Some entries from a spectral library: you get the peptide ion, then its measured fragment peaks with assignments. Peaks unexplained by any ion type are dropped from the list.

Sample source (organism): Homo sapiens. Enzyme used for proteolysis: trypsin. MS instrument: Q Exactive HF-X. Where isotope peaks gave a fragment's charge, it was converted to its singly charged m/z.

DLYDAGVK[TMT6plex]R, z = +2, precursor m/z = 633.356
(112.087,4) R-NH3 immonium
(136.076,31) Y immonium
(175.119,25) y1
(201.123,37) a2
(229.118,14) b2
(230.170,31) tag ion
(279.098,5) int YD
(392.182,3) b3
(515.350,7) y2-NH3
(585.392,2) int AGVK[TMT6plex]
(671.440,7) y4-NH3
(688.467,7) y4
(742.478,6) y5-NH3
(759.504,85) y5
(857.505,7) y6-NH3
(874.531,13) y6
(1020.571,4) y7-NH3
(1037.595,16) y7
(1150.679,38) y8
(1265.704,100) precursor
Reliability: very high, 99%

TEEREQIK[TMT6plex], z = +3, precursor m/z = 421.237
(101.071,7) Q immonium
(102.055,14) E immonium
(203.103,48) a2
(230.170,30) tag ion
(231.098,14) b2
(286.151,6) int ER
(376.276,78) y1
(415.194,6) int EER
(489.360,26) y2
(507.301,13) y6-H2O++
(571.823,12) y7-H2O++
(600.392,6) y3-NH3
(617.419,8) y3
(746.461,7) y4
(773.343,6) b6
(885.536,10) y5-NH3
(902.562,26) y5
(1014.581,15) y6-NH3
(1031.605,100) y6
(1143.625,16) y7-NH3
(1160.648,70) y7
Reliability: very high, 99%